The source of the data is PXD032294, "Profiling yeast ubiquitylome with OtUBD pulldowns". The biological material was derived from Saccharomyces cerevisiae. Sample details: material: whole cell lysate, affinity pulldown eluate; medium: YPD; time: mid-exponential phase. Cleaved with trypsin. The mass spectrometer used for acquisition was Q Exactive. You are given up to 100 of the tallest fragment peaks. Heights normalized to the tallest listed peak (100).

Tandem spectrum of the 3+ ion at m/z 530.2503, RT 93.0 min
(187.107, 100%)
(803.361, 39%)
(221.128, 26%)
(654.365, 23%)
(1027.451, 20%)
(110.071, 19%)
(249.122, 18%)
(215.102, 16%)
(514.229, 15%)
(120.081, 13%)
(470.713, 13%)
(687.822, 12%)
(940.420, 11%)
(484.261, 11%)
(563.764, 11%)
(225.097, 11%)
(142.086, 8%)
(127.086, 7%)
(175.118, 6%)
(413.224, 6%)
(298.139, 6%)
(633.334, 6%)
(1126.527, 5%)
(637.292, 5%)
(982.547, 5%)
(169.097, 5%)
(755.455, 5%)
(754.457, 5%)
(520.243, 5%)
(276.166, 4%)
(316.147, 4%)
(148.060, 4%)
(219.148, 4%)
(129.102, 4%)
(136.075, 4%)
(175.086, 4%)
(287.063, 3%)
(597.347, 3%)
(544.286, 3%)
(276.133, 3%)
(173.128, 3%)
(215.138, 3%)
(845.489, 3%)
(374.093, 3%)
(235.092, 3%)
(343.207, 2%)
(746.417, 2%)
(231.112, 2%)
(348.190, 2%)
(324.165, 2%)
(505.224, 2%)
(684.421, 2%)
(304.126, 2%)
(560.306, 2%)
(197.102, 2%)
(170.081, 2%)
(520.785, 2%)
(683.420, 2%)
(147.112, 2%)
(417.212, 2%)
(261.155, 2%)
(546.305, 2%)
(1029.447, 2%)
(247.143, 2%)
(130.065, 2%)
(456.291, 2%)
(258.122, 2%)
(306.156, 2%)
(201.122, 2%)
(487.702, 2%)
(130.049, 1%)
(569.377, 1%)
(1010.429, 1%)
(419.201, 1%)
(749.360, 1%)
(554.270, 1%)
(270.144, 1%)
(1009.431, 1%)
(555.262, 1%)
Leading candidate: DVTFVSHC(mmts)GIAHTR (99%)
Modified residues: methylthio (MMTS) blocking on C8
Elemental formula: C67H105N21O20S2
Monoisotopic mass: 1587.7286 Da
Error: +0.3 ppm
From protein: Glutamine--fructose-6-phosphate aminotransferase [isomerizing] (GFA1, P14742)
Protein positions: 74-87
Organism: Saccharomyces cerevisiae
Observed mass: 1587.729 Da
Order taken from the database: D1-V2
Assignments:
110.071 Imm-H
120.081 Imm-F
173.128 VT-CO internal
175.118 y1
187.107 a2
197.102 SH-CO internal
201.122 VT internal
215.102 b2
219.148 FV-CO internal
221.128 TF-CO internal
225.097 SH internal
231.112 TF-H2O internal
247.143 FV internal
249.122 TF internal
276.166 y2
287.063 HC(mmts) internal
298.139 b3-H2O
306.156 VSH-H2O internal
316.147 b3
324.165 VSH internal
348.190 VTF internal
374.093 SHC(mmts) internal
413.224 y3
470.713 y8^2+
484.261 y4
505.224 y9-H2O^2+
514.229 y9^2+
563.764 y10^2+
597.347 y5
637.292 y11^2+
654.365 y6
687.822 y12^2+
803.361 y7
940.420 y8
1010.429 y9-NH3
1027.451 y9
1126.527 y10